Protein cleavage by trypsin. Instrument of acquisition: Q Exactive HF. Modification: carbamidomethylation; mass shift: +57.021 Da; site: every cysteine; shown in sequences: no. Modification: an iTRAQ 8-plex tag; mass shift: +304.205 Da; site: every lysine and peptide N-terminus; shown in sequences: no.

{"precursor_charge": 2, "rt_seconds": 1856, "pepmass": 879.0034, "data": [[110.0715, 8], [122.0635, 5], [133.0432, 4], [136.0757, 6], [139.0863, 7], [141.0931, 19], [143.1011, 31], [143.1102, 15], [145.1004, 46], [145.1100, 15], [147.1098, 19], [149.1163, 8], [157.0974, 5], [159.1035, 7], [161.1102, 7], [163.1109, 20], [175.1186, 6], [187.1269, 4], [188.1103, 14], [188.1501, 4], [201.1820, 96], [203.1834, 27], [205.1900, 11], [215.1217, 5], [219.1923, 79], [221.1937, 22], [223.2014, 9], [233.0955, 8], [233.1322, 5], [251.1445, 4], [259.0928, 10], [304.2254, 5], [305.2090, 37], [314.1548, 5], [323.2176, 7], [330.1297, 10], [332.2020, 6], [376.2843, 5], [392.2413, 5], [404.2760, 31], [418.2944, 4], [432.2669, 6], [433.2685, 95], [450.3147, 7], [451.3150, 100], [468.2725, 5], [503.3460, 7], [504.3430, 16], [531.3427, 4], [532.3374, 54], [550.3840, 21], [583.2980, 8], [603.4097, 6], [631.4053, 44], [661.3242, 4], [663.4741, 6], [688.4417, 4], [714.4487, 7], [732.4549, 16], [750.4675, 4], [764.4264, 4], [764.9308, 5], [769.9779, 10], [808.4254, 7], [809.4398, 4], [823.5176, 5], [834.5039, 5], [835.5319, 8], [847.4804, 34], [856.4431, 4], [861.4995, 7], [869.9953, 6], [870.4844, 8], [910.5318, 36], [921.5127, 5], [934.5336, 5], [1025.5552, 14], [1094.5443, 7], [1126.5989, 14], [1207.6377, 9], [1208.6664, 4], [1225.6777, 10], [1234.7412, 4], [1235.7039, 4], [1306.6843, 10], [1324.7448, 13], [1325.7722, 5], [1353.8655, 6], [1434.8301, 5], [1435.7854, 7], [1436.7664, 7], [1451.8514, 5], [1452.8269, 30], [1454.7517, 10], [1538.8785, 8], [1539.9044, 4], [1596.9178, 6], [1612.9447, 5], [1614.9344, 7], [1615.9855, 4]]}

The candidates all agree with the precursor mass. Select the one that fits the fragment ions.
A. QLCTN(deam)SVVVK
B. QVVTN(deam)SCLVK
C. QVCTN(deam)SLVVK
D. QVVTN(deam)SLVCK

(B)
Matched b and y fragment ions: 6 for A, 16 for B, 8 for C and 13 for D.

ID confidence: 0.99
Labelled peaks:
451.3150 → y1
550.3840 → y2
663.4741 → y3
910.5318 → y5
1025.5552 → y6
1126.5989 → y7
1225.6777 → y8
1324.7448 → y9
433.2685 → b1
532.3374 → b2
631.4053 → b3
732.4549 → b4
847.4804 → b5
1094.5443 → b7
1207.6377 → b8
1306.6843 → b9
1208.6664 → y8-NH3
714.4487 → b4-H2O
504.3430 → a2
603.4097 → a3
869.9953 → parent-H2O++
870.4844 → parent-NH3++
133.0432 → imm(C(cam))